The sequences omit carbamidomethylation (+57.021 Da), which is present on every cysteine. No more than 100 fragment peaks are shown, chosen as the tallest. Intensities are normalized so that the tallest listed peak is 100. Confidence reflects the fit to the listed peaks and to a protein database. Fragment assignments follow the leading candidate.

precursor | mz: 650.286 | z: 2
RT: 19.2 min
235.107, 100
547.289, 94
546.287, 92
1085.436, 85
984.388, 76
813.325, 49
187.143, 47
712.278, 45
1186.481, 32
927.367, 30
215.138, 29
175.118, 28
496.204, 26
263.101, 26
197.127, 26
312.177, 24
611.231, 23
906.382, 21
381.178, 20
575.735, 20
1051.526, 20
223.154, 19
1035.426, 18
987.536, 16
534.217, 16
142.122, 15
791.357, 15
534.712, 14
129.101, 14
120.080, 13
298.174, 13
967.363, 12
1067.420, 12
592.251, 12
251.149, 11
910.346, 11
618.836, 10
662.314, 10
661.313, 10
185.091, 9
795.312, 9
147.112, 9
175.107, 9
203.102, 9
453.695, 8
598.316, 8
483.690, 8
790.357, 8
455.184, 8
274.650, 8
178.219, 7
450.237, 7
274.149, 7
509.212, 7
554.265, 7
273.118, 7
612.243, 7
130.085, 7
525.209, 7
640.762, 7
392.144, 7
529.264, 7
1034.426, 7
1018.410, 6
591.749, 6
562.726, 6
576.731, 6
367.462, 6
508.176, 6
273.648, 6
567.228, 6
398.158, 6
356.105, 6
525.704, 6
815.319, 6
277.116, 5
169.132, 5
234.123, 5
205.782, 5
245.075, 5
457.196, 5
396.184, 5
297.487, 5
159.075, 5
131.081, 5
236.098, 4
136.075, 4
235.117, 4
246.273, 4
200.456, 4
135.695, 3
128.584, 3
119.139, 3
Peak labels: y1 +K (147.11); y3 +M[Dioxidation]A (381.18); y4 +D (496.20); y5 +D (611.23); y6 +T (712.28); y7 +T (813.33); y8 +N (927.37); y9 +G (984.39); y10 +T (1085.44); y11 +T (1186.48); b2 +IT (215.14); y1-H2O (129.10); y1-NH3 (130.09); y7-H2O (795.31); y7-H2O++ (398.16); y8-NH3 (910.35); y8-H2O++ (455.18); y9-NH3 (967.36); y9-H2O++ (483.69); y10-H2O (1067.42); y10-H2O++ (534.22); y10-NH3++ (534.71); b2-H2O (197.13); b3-H2O (298.17); a2 (187.14); internal TG-CO (131.08); internal TG (159.08); internal TT-CO (175.11); internal TT-H2O (185.09); internal TT (203.10); internal TGN (273.12)
Top hit: ITTGNTTDDM[Dioxidation]AK
Conf.: 90%
Modified residues: dioxidation on M10
Molecular formula: C50H86N14O24S
Theoretical neutral mass: 1298.5660 Da
Share of listed intensity explained: 45%
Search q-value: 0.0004
Protein's organism: Flavobacterium johnsoniae
Order taken from the database: M10-A11

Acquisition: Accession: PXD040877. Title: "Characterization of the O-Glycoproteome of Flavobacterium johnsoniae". The material is from Flavobacterium johnsoniae UW101. Recorded for this sample: strain: UW101; material: soluble fraction; extract: SDS-PAGE gel bands, trypsin digest. Protease: trypsin. Spectrometer: Orbitrap Fusion Lumos.